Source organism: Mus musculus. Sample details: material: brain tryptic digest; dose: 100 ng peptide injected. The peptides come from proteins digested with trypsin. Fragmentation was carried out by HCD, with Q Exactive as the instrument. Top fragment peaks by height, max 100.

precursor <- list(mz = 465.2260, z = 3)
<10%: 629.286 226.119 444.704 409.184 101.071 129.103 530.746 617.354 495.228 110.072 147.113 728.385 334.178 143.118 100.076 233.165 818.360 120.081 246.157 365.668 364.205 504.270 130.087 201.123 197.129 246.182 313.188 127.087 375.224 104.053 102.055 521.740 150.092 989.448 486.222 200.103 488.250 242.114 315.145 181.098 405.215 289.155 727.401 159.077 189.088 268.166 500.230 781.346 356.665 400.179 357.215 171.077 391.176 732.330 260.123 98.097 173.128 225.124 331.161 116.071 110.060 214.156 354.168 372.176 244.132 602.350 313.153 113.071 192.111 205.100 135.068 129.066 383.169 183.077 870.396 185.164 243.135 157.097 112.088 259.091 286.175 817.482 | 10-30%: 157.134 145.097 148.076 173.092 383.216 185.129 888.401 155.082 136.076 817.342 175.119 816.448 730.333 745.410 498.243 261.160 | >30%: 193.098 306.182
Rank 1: [+57.0215]-YLATASTMDHAR (moderate)
Precursor neutral mass: 1392.656 Da
Peak annotations: 175.119 y(1) | 246.157 y(2) | 383.216 y(3) | 192.111 y(3)^2+ | 498.243 y(4) | 629.286 y(5) | 315.145 y(5)^2+ | 730.333 y(6) | 365.668 y(6)^2+ | 409.184 y(7)^2+ | 888.401 y(8) | 444.704 y(8)^2+ | 989.448 y(9) | 495.228 y(9)^2+ | 530.746 y(10)^2+ | 354.168 y(10)^3+ | 334.178 b(2) | 405.215 b(3) | 356.665 y(6)-H2O^2+ | 400.179 y(7)-H2O^2+ | 870.396 y(8)-H2O | 486.222 y(9)-H2O^2+ | 521.740 y(10)-H2O^2+ | 488.250 b(4)-H2O | 193.098 a(1) | 306.182 a(2) | 145.097 int(AT-CO) | 155.082 int(AT-H2O) | 157.134 int(LA-CO) | 159.077 int(AS) | 171.077 int(ST-H2O) | 173.092 int(AT) | 185.129 int(LA) | 189.088 int(ST) | 226.119 int(ATA-H2O) | 242.114 int(TAS-H2O) | 244.132 int(ATA) | 260.123 int(TAS) | 268.166 int(LAT-H2O) | 286.175 int(LAT) | 331.161 int(ATAS) | 357.215 int(LATA) | 104.053 Imm-M | 110.072 Imm-H | 112.088 Imm-R-NH3 | 136.076 Imm-Y